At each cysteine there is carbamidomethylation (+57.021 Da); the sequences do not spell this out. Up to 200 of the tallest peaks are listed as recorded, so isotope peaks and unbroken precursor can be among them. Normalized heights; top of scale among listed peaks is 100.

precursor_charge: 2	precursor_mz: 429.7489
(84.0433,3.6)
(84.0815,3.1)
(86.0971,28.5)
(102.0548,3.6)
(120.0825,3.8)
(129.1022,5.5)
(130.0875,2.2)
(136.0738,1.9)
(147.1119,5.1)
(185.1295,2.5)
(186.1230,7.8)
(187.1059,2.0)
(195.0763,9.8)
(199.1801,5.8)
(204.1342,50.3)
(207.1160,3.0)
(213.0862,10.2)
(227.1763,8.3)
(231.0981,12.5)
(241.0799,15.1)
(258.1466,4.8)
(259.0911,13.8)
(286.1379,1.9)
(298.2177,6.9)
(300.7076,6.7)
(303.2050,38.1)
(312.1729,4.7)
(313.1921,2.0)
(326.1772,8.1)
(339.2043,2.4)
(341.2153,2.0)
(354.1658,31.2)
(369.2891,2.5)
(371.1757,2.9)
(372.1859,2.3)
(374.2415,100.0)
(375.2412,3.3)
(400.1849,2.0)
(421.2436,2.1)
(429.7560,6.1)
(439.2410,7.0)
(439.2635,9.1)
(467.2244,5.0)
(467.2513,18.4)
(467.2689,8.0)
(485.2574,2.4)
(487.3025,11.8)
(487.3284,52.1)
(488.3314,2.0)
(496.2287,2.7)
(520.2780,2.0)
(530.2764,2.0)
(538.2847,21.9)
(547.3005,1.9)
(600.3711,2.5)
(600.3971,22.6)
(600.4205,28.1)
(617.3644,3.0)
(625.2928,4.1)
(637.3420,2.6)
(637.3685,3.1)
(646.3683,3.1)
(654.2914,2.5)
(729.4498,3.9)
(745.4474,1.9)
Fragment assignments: y1 +K = 147.1119; y2 +G = 204.1342; y3 +V = 303.2050; y4 +A = 374.2415; y5 +L = 487.3284; y6 +L = 600.3971; y6^2 = 300.7076; y7 +E = 729.4498; b2 +EE = 259.0911; b4 +LL = 485.2574; y1-H2O = 129.1022; y1-NH3 = 130.0875; y2-H2O = 186.1230; y2-NH3 = 187.1059; b2-H2O = 241.0799; b3-H2O = 354.1658; b4-H2O = 467.2513; b5-H2O = 538.2847; a1 = 102.0548; a2 = 231.0981; precursor-NH3^2 = 421.2436; internal-LA = 185.1295; internal-LL-CO = 199.1801; internal-LL = 227.1763; internal-LAVG = 341.2153; imm. E-H2O = 84.0433; imm. K-NH3 = 84.0815; imm. L/I = 86.0971; y4+i = 375.2412; y5+i = 488.3314
Proposed peptide: EELLAVGK
Posterior probability: 99%
PTMs: none
Calculated mass: 857.4858 Da
Bond coverage: 7 of 7
Organism: Homo sapiens
Observed mass: 857.483 Da
Order taken from the database: none

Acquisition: Sample: Homo sapiens. The sample: material: induced pluripotent stem cells; strain: 32R1-P32. Digestion of the proteins employed trypsin. Note that the instrument was TripleTOF 5600.